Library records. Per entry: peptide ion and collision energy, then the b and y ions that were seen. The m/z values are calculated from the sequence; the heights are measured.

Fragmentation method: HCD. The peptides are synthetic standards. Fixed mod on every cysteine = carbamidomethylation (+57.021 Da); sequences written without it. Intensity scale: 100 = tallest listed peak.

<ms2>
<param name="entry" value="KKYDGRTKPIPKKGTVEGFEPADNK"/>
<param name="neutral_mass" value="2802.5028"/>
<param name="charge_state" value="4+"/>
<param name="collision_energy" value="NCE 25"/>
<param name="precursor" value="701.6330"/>
<x>129.102 147.113 257.197 261.156 272.640 489.280 535.287 544.273 567.005 594.348 600.028 609.660 643.042 662.049 673.315 696.344 711.072 748.410 754.086 757.081 808.918 810.116 848.459 849.458 849.778 877.405 886.473 892.477 913.986 1006.448 1105.516 1130.626</x>
<i>69 5 15 65 6 24 29 53 7 28 53 11 57 12 14 22 32 18 86 83 17 12 94 13 81 26 13 100 19 18 10 11</i>
<annotation>"b2^2" "y1" "b2" "y2" "y5^2" "b8^2" "b4" "y5" "b15^3" "b10^2" "b16^3" "y17^3" "b17^3" "b18^3" "y6" "y13^2" "b19^3" "b6" "b20^3" "y21^3" "y15^2" "b22^3" "b23^3" "b7" "y23^3" "y8" "b24^3" "y24^3" "y17^2" "y9" "y10" "b20^2"</annotation>
</ms2>

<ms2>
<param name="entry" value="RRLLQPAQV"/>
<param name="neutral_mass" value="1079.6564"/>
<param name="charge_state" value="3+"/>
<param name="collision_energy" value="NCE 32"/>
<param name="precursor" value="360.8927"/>
<x>118.086 157.108 213.650 270.192 313.210 334.222 382.748 418.267 426.294 482.296 539.378 667.436 764.489 835.526</x>
<i>12 2 2 8 1 100 29 28 1 7 3 5 2 3</i>
<annotation>"y1" "b2^2" "b3^2" "b4^2" "b2" "b5^2" "b6^2" "b7^2" "b3" "b8^2" "b4" "b5" "b6" "b7"</annotation>
</ms2>

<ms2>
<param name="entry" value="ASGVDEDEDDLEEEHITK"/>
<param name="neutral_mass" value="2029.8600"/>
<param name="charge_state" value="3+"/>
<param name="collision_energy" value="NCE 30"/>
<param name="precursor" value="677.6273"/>
<x>147.113 159.076 216.098 248.160 315.166 361.245 430.193 443.219 498.303 499.761 614.788 627.346 679.310 736.823 756.389 801.344 858.858 885.431 908.392 936.903 980.419 998.515 1033.359 1113.542 1228.569 1357.612 1472.639</x>
<i>23 38 18 34 12 20 5 3 27 9 7 21 11 29 43 26 100 49 14 42 13 19 7 20 24 13 10</i>
<annotation>"y1" "b2" "b3" "y2" "b4" "y3" "b5" "y7^2" "y4" "y8^2" "y10^2" "y5" "y11^2" "y12^2" "y6" "y13^2" "y14^2" "y7" "y15^2" "y16^2" "y17^2" "y8" "b10" "y9" "y10" "y11" "y12"</annotation>
</ms2>

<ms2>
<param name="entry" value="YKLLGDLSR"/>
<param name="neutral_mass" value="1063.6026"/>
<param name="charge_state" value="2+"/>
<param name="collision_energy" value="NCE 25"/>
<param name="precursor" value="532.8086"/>
<x>175.119 262.151 292.166 375.235 405.250 451.277 490.262 518.334 547.283 575.355 660.367 690.382 773.452 803.466 890.498 901.547</x>
<i>3 1 45 8 20 23 3 10 41 1 47 3 100 1 1 1</i>
<annotation>"y1" "y2" "b2" "y3" "b3" "y8^2" "y4" "b4" "y5" "b5" "y6" "b6" "y7" "b7" "b8" "y8"</annotation>
</ms2>

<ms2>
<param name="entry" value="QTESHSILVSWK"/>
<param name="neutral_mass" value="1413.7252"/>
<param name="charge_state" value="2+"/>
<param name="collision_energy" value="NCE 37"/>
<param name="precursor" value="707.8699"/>
<x>147.113 230.114 333.192 359.156 392.185 420.224 448.727 485.279 519.293 528.795 583.247 632.377 670.279 745.461 783.363 832.493 896.447 969.552 995.516 1056.584 1185.626</x>
<i>100 15 76 7 3 91 4 13 28 4 8 30 15 12 16 30 10 11 4 11 5</i>
<annotation>"y1" "b2" "y2" "b3" "b7^2" "y3" "b8^2" "y8^2" "y4" "y9^2" "b5" "y5" "b6" "y6" "b7" "y7" "b8" "y8" "b9" "y9" "y10"</annotation>
</ms2>

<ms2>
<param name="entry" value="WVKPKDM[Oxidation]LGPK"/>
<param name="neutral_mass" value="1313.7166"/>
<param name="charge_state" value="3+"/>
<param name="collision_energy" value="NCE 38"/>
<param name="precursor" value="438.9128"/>
<x>147.113 244.166 301.187 414.271 451.234 451.244 561.307 676.333 804.428 901.481</x>
<i>100 58 54 24 73 73 17 38 30 49</i>
<annotation>"y1" "y2" "y3" "y4" "b7^2" "y8^2" "y5" "y6" "y7" "y8"</annotation>
</ms2>

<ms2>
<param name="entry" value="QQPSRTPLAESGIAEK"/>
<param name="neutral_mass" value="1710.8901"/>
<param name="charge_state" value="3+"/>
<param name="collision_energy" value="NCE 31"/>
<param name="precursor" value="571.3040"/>
<x>147.113 257.124 276.155 347.193 507.777 517.298 604.330 679.867 698.358 728.394 733.373 783.400 804.410 917.494 1014.547</x>
<i>19 8 5 10 2 5 14 3 2 100 9 3 16 3 4</i>
<annotation>"y1" "b2" "y2" "y3" "y10^2" "y5" "y6" "y13^2" "b6" "y14^2" "y7" "b15^2" "y8" "y9" "y10"</annotation>
</ms2>

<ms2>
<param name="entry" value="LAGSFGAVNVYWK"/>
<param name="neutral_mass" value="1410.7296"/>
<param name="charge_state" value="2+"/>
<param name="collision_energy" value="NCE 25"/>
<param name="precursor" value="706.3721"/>
<x>147.113 185.128 242.150 329.182 333.192 476.250 496.255 533.272 542.285 585.801 595.324 604.309 614.311 649.830 703.377 709.367 808.435 817.420 879.472 916.489 936.494 1079.552 1083.562 1170.594 1227.616 1265.631 1298.653</x>
<i>9 38 16 19 20 12 25 4 10 3 6 6 10 9 4 25 28 3 22 7 100 4 50 12 50 3 9</i>
<annotation>"y1" "b2" "b3" "b4" "y2" "b5" "y3" "b6" "y9^2" "y10^2" "y4" "b7" "y11^2" "y12^2" "b8" "y5" "y6" "b9" "y7" "b10" "y8" "b11" "y9" "y10" "y11" "b12" "y12"</annotation>
</ms2>

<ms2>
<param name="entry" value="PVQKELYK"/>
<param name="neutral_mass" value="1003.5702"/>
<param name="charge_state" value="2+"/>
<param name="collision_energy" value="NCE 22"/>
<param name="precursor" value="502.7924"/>
<x>147.113 197.128 310.176 325.187 404.732 423.260 429.740 453.282 454.266 552.303 582.325 680.398 695.409 808.456 858.472 907.525</x>
<i>24 63 12 23 11 10 6 6 21 11 11 26 11 100 26 16</i>
<annotation>"y1" "b2" "y2" "b3" "y6^2" "y3" "b7^2" "b4" "y7^2" "y4" "b5" "y5" "b6" "y6" "b7" "y7"</annotation>
</ms2>